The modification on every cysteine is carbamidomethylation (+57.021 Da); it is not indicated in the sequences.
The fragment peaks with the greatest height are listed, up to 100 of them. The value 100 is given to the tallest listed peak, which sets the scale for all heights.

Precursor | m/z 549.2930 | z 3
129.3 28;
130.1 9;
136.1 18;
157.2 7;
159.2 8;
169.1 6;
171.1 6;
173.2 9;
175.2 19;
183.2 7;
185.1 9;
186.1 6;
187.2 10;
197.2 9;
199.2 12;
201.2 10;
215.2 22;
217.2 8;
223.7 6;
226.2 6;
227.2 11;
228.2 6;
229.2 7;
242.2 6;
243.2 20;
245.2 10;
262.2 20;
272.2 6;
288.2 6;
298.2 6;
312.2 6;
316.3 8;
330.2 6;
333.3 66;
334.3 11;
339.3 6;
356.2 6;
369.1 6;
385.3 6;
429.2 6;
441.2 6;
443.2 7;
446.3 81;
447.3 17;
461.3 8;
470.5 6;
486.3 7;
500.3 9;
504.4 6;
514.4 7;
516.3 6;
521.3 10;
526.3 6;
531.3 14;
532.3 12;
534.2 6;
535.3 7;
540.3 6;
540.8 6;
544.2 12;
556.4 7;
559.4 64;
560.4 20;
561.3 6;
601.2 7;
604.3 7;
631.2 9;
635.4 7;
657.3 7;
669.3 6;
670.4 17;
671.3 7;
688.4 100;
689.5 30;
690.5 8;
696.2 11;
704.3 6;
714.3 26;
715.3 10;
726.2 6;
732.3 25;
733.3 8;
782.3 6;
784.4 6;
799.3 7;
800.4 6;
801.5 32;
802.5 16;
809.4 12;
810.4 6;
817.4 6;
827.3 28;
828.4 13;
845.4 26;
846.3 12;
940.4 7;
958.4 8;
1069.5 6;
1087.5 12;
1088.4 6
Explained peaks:
b2 171.1
y1 175.2
y2-NH3 245.2
y2 262.2
b3 272.2
y3 333.3
y4 446.3
y4 M+1 447.3
b5 516.3
b10²⁺ 544.2
y5 559.4
y5 M+1 560.4
b6 631.2
y6-H2O 670.4
y6-H2O M+1 671.3
y6 688.4
y6 M+1 689.5
b7 732.3
b7 M+1 733.3
y7 801.5
y7 M+1 802.5
b8 845.4
b8 M+1 846.3
b9 958.4
b10 1087.5
b10 M+1 1088.4
Candidate: LGTDEDTLIEILASR
Confidence: firm, 99%
Alternative assignments: none
Share of listed intensity explained: 49% | Bond coverage: 12 of 14 | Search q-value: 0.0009 | Protein match: Annexin A1 (ANXA1, P04083) | Taxon: Homo sapiens | Measured neutral mass: 1644.857 Da | Peptide ends: one end was not made by the enzyme | Residues whose order the peaks leave open: L1-G2, D4-E5

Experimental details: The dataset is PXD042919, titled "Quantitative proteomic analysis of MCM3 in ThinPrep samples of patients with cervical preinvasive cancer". The origin of the sample is Homo sapiens. Conditions of this sample: material: cervical cytology cells (ThinPrep liquid-based sample); method: Orbitrap Fusion Lumos, DDA. Peptides were produced with trypsin as the protease. MS2 resolution: low (0.5 m/z tolerance).